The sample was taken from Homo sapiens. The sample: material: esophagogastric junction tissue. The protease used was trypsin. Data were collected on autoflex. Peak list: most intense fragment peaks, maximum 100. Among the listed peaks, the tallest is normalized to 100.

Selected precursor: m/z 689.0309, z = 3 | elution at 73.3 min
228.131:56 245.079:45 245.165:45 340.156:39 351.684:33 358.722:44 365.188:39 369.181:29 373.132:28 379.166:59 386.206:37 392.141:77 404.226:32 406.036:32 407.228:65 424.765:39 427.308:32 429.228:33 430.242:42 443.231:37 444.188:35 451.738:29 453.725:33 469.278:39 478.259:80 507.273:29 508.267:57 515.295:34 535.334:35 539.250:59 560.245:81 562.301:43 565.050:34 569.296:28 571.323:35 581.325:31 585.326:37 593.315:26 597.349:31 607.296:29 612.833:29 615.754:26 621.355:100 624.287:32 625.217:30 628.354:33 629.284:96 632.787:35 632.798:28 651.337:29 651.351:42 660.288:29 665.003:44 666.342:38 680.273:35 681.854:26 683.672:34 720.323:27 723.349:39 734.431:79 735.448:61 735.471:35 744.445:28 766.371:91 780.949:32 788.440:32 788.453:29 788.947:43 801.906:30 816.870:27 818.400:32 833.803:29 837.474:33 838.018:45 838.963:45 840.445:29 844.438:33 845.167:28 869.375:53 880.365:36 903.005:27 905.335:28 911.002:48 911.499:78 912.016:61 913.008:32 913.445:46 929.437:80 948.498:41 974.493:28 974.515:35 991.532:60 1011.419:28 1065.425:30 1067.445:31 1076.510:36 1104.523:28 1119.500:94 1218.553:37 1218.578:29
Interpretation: DEFVIRDEDVIILTYPK
Chance of being right: 99%
Molecular formula: C95H149N21O30 | Monoisotopic mass: 2064.0779 Da | Precursor error: -3.4 ppm | Cleavages seen: 8 of 16 | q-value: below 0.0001 | Protein: Sulfotransferase 2A1 (SULT2A1, Q06520) | Protein positions: 28-44 | Organism: Homo sapiens | Order taken from the database: D1-E2, V4-D9, Y15-K17
Fragment ions: 621.355 = y5, 1119.500 = b9, 560.245 = b9 2+, 734.431 = y6, 911.499 = y15 2+ 13C, 392.141 = b3, 407.228 = y3, 508.267 = y4, 911.002 = y15 2+, 245.079 = b2, 358.722 = y6-H2O 2+, 1218.553 = b10, 837.474 = y14 2+